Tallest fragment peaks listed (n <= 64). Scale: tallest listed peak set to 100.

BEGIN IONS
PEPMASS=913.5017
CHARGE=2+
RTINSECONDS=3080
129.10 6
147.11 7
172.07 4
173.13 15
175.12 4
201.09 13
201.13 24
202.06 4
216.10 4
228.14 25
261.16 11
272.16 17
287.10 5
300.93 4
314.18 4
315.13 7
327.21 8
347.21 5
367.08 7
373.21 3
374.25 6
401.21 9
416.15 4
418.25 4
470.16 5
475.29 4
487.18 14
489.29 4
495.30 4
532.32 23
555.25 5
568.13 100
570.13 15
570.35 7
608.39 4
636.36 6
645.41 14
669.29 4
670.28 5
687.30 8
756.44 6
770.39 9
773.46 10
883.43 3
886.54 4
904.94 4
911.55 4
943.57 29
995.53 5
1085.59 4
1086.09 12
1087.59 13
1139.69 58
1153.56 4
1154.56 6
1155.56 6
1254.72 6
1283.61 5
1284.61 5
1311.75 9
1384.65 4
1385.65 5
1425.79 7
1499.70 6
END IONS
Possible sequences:
  SLAENGDPVGLQIGTLNK (0.99)
Precursor error: +16.8 ppm | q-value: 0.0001 | Residues the ladder does not order: S1-L2, P8-V9
Fragment assignments: 1139.69 y11, 943.57 y9, 228.14 internal LN, 201.13 b2, 532.32 y5, 272.16 b3, 173.13 a2, 645.41 y6, 201.09 internal AE, 261.16 y2, 773.46 y7, 1311.75 y13, 401.21 b4, 687.30 b7, 1425.79 y14, 570.35 y11++, 315.13 internal AEN, 147.11 y1, 756.44 y7-NH3, 374.25 y3, 1254.72 y12, 129.10 y1-H2O, 555.25 b6-NH3, 287.10 internal NGD, 670.28 b7-NH3, 475.29 y4, 416.15 internal ENGD, 886.54 y8, 314.18 internal LAE, 495.30 internal PVGLQ, 669.29 b7-H2O, 608.39 internal PVGLQI, 172.07 internal NG, 883.43 b9, 373.21 a4

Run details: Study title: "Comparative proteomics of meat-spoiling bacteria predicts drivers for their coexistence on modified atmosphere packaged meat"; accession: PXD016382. Conditions of this sample: material: bacterial cells; medium: meat simulation medium; time: exponential growth phase. Digestion of the proteins employed trypsin. Fragmentation by HCD; spectra measured on Q Exactive HF-X.